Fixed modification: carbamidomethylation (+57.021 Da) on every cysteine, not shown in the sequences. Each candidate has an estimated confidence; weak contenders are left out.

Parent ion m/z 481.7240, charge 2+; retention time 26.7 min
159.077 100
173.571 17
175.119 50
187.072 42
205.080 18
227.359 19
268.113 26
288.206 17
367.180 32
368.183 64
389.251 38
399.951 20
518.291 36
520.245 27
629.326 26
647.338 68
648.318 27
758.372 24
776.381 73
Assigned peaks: 175.12 = y1, 288.21 = y2, 389.25 = y3, 518.29 = y4, 647.34 = y5, 776.38 = y6, 187.07 = b2, 629.33 = y5-H2O, 758.37 = y6-H2O, 159.08 = a2
Best hit: DAEEETIR
Confidence: high, 98%
Modifications: none | Molecular formula: C38H63N11O18 | Theoretical neutral mass: 961.4353 Da | Precursor error: -1.9 ppm | Matched intensity: 66% | Stretches of unproven order: D1-A2

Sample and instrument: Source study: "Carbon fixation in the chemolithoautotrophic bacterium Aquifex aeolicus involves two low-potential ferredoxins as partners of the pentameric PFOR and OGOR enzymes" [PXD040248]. Sampled organism(s): Aquifex aeolicus. Conditions of this sample: strain: VF5; material: cells; medium: SME mineral medium with H2/CO2 and thiosulfate; time: late exponential phase; extract: soluble fraction. Protease for the digest: trypsin. Fragmentation: HCD; instrument: Q Exactive.